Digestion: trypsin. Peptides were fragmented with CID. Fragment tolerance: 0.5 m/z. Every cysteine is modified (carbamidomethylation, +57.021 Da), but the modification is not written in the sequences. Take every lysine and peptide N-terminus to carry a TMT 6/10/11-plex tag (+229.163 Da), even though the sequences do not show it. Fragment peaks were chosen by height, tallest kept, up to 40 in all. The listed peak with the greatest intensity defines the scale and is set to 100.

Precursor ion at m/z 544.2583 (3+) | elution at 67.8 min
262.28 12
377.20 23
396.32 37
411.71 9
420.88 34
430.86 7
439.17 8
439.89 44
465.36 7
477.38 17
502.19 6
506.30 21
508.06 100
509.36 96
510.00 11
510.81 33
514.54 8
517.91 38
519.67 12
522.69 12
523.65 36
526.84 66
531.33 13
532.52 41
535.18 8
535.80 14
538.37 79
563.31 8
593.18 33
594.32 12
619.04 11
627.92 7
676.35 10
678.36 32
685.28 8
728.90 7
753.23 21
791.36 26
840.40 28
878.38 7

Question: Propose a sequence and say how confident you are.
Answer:
1. DSVFLSCSEDSR - 0.99

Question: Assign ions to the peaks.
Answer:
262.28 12 y_2
377.20 23 y_3
396.32 37 unknown
411.71 9 y_7-H2O^2
420.88 34 y_7^2
430.86 7 b_6-H2O^2
439.17 8 unknown
439.89 44 b_6^2
465.36 7 unknown
477.38 17 y_8^2
502.19 6 unknown
506.30 21 y_4
508.06 100 unknown
509.36 96 unknown
510.00 11 unknown
510.81 33 b_7-H2O^2
514.54 8 unknown
517.91 38 unknown
519.67 12 b_7^2
522.69 12 unknown
523.65 36 unknown
526.84 66 unknown
531.33 13 b_3
532.52 41 unknown
535.18 8 unknown
535.80 14 unknown
538.37 79 p-H2O^3
563.31 8 b_8^2
593.18 33 y_5
594.32 12 y_5 13C
619.04 11 b_9-H2O^2
627.92 7 b_9^2
676.35 10 b_10-H2O^2
678.36 32 b_4
685.28 8 b_10^2
728.90 7 b_11^2
753.23 21 y_6
791.36 26 b_5
840.40 28 y_7
878.38 7 b_6

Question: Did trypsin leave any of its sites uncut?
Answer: No missed sites.

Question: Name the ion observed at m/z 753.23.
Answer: What appears at m/z 753.23 is y_6, namely the last 6 residues (CSEDSR), charge 1+.